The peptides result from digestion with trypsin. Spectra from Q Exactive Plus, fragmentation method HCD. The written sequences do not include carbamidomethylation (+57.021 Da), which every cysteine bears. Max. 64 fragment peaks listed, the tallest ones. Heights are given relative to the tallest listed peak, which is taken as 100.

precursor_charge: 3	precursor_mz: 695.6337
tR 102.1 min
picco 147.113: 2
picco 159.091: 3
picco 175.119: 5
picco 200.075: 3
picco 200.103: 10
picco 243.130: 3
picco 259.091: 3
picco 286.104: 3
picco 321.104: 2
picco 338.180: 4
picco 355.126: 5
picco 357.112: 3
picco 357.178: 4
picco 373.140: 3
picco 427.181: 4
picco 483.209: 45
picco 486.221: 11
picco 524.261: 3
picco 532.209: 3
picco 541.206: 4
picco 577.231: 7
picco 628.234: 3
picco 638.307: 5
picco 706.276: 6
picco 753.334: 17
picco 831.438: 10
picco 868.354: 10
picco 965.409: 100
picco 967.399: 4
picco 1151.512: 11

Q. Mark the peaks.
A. 175.119 is y1, 338.180 is y2, 524.261 is y3, 638.307 is y4, 753.334 is y5, 868.354 is y6, 965.409 is y7, 483.209 is y7(2+), 1151.512 is y9, 577.231 is b5, 706.276 is b6, 286.104 is b3-H2O, 259.091 is internal EE, 427.181 is internal VPDD, 532.209 is internal CIEE, 628.234 is internal PDDNW, 159.091 is imm. W

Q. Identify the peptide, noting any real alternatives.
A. (+42.01)-SSSCIEEVSVPDDNWYR
Confidence: 99%

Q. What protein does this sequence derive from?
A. Cyclopropane-fatty-acyl-phospholipid synthase (cfa, P0A9H7, Escherichia coli), residues 2 to 18.